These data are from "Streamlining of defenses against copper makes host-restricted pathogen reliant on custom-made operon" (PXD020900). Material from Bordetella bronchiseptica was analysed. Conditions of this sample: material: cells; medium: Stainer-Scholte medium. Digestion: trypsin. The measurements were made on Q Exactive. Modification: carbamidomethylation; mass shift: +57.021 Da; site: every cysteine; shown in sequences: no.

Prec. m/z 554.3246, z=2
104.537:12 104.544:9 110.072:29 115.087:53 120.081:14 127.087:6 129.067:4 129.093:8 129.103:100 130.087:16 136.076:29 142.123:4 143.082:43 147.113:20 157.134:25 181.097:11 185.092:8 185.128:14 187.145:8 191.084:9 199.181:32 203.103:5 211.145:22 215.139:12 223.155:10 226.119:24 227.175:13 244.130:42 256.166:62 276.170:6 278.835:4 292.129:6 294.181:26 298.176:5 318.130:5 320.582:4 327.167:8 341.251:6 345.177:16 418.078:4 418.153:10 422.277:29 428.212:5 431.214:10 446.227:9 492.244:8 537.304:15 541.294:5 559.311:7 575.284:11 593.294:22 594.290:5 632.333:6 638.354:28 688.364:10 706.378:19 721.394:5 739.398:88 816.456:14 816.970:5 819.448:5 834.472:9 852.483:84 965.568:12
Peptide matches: {"AAILTTDKFK": 0.99}
Modified residues: none
Monoisotopic mass: 1106.6336 Da
Mass error: +1.0 ppm
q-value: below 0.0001
Source protein: Beta sliding clamp (dnaN, A0ABR4RHB0)
Observed mass: 1106.635 Da
Peak labels:
| m/z | ion |
|---|---|
| 147.113 | y(1) |
| 294.181 | y(2) |
| 422.277 | y(3) |
| 537.304 | y(4) |
| 638.354 | y(5) |
| 739.398 | y(6) |
| 852.483 | y(7) |
| 965.568 | y(8) |
| 143.082 | b(2) |
| 256.166 | b(3) |
| 129.103 | y(1)-H2O |
| 130.087 | y(1)-NH3 |
| 276.170 | y(2)-H2O |
| 721.394 | y(6)-H2O |
| 834.472 | y(7)-H2O |
| 115.087 | a(2) |
| 157.134 | AI-CO internal |
| 185.092 | TT-H2O internal |
| 185.128 | AI internal |
| 187.145 | LT-CO internal |
| 199.181 | IL-CO internal |
| 203.103 | TT internal |
| 215.139 | LT internal |
| 227.175 | IL internal |
| 244.130 | DK internal |
| 318.130 | TTD internal |
| 327.167 | TDK-H2O internal |
| 345.177 | TDK internal |
| 431.214 | LTTD internal |
| 446.227 | TTDK internal |
| 492.244 | TDKF internal |
| 120.081 | imm. F |